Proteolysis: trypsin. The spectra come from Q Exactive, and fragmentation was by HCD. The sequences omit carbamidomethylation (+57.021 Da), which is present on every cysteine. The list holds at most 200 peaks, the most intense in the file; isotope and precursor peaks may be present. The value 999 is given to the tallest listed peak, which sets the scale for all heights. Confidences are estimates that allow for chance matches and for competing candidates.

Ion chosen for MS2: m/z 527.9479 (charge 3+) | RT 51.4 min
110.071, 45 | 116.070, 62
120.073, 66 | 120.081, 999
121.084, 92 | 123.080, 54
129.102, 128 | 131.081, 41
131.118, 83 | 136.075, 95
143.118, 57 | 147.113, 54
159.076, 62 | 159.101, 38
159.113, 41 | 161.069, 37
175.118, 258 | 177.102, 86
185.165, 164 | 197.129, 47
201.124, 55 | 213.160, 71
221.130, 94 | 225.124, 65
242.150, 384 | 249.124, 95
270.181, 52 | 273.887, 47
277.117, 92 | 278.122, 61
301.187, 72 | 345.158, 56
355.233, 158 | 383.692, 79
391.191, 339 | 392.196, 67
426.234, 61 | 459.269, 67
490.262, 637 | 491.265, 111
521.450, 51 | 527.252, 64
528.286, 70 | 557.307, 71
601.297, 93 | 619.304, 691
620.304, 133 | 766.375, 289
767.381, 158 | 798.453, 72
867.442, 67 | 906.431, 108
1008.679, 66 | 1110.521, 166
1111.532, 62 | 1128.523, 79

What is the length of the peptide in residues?
Peptide length = 14 residues.

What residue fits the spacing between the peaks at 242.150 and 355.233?
Gap: 113.083 | Match: leucine or isoleucine (L/I) | Residue mass: 113.084

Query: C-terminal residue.
Arginine, written R.

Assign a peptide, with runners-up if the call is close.
IQLVGFGTFEVSER (confidence 0.99)

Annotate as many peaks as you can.
y1+ at 175.118 | y3+ at 391.191 | y4+ at 490.262 | y5+ at 619.304 | y6+ at 766.375 | y6++ at 383.692 | y10+ at 1128.523 | b2+ at 242.150 | b3+ at 355.233 | y5-H2O+ at 601.297 | y8-H2O+ at 906.431 | y10-H2O+ at 1110.521 | b2-NH3+ at 225.124 | b8-H2O+ at 798.453 | internal GT-CO at 131.081 | internal GT at 159.076 | internal LV-CO at 185.165 | internal LV at 213.160 | internal TF-CO at 221.130 | internal TF at 249.124 | internal LVG at 270.181 | internal FE at 277.117 | immonium F at 120.081 | immonium F isotope at 121.084 | y3+ isotope at 392.196 | y4+ isotope at 491.265 | y5+ isotope at 620.304 | y6+ isotope at 767.381 | y10-H2O+ isotope at 1111.532

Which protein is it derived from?
DNA-binding protein HU (hup, B0MEU3, Anaerostipes caccae), residues 42 to 55.

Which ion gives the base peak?
m/z 120.081 is immonium F: the immonium ion of phenylalanine.

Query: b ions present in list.
b2 and b3.

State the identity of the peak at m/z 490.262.
The peak at m/z 490.262 is assigned to y4+, which represents the last 4 residues (VSER), charge 1+.